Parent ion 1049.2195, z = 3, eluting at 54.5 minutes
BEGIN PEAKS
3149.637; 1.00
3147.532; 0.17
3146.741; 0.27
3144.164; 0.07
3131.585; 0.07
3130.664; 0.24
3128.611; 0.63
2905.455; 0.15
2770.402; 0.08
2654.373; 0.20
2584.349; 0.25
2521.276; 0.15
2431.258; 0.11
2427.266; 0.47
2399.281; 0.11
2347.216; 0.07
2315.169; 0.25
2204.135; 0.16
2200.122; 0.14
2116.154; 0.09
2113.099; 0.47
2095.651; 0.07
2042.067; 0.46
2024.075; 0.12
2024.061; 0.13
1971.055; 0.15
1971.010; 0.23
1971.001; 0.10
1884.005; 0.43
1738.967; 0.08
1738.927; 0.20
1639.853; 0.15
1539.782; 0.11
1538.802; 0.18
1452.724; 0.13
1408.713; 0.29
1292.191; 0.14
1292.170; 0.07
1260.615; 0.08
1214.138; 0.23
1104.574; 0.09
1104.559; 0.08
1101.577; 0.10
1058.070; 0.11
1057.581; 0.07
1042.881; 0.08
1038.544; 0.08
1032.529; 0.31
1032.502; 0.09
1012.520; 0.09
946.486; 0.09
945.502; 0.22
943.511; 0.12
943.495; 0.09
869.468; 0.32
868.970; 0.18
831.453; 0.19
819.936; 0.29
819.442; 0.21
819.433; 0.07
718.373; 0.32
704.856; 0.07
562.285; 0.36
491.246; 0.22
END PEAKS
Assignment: IKPSTVHSAFQIDNVVFSAASNLGVADQTK via the M+1 peak
Confidence: good
Molecular formula: C139H222N38O45; Calculated monoisotopic mass: 3143.6251 Da; Share of listed intensity explained: 49%; Backbone bonds with an ion: 12 of 29; Taxon: Chryseobacterium nematophagum; Order not fixed by the main ion series: I1-N14, G24-V25, D27-K30
Fragment matches: 491.246 = y4, 562.285 = y5, 718.373 = y7, 831.453 = y8, 945.502 = y9, 1032.529 = y10, 1408.713 = y14, 704.856 = y14^2, 1538.802 = b14, 819.433 = b15^2, 868.970 = b16^2, 1884.005 = b17, 1971.055 = b18, 2042.067 = b19, 2113.099 = b20, 2200.122 = b21, 2427.266 = b23, 1214.138 = b23^2, 1292.191 = b25^2, 2654.373 = b26, 2024.061 = b19-H2O, 1012.520 = b19-H2O^2, 2399.281 = a23, 1042.881 = precursor-H2O^3, 819.936 = b15^2 iso1, 869.468 = b16^2 iso1

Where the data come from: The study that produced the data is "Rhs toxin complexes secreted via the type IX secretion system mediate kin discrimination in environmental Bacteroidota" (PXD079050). Source organism: Chryseobacterium nematophagum. The sample: material: culture supernatant (secreted proteins); genotype: wild type; time: overnight culture; extract: TCA precipitation. Cleaved with trypsin. The peptides were measured on timsTOF HT.